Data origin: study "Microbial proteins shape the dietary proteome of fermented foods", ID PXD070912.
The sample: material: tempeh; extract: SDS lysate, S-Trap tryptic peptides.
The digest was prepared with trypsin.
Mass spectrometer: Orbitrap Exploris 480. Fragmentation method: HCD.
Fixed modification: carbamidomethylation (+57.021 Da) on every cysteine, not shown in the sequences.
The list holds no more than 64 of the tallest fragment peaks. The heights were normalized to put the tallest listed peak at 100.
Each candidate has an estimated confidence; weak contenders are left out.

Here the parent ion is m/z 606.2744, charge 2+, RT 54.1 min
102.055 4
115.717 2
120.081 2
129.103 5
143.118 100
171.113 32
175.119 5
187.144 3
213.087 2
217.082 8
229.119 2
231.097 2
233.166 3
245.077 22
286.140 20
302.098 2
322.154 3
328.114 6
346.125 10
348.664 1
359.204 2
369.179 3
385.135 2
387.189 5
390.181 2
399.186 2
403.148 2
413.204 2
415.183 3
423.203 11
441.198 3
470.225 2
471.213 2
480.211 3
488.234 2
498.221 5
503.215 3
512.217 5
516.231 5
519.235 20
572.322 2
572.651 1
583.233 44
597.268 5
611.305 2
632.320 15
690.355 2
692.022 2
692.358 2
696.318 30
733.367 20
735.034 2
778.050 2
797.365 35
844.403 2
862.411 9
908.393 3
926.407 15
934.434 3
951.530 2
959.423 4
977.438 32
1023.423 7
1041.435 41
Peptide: GIDETICTM[Oxidation]R
Estimated confidence: firm
Precursor error: +1.7 ppm | Intensity explained: 90% | Cleavages seen: 8 of 9 | Observed mass: 1210.534 Da | Peptide ends: one end was not made by the enzyme | Order taken from the database: G1-I2
Matched peaks: 143.12 is a2, 583.23 is y4, 1041.44 is y8, 797.37 is y6, 171.11 is b2, 977.44 is y8-CH4SO, 696.32 is y5, 245.08 is internal DE, 733.37 is y6-CH4SO, 286.14 is b3, 519.24 is y4-CH4SO, 926.41 is y7, 632.32 is y5-CH4SO, 423.20 is y3, 346.13 is internal DET, 862.41 is y7-CH4SO, 217.08 is internal DE-CO, 1023.42 is y8-H2O, 328.11 is internal DET-H2O, 512.22 is y8-H2O++, 498.22 is b5-H2O, 516.23 is b5, 175.12 is y1, 387.19 is a4, 597.27 is prec-H2O++, 102.06 is immonium E, 415.18 is b4, 908.39 is y7-H2O, 322.15 is y2, 229.12 is internal ID, 611.31 is b6-H2O, 359.20 is y3-CH4SO, 488.23 is a5, 390.18 is y6-H2O++, 399.19 is y6++, 231.10 is internal ET, 213.09 is internal ET-H2O, 348.66 is y5++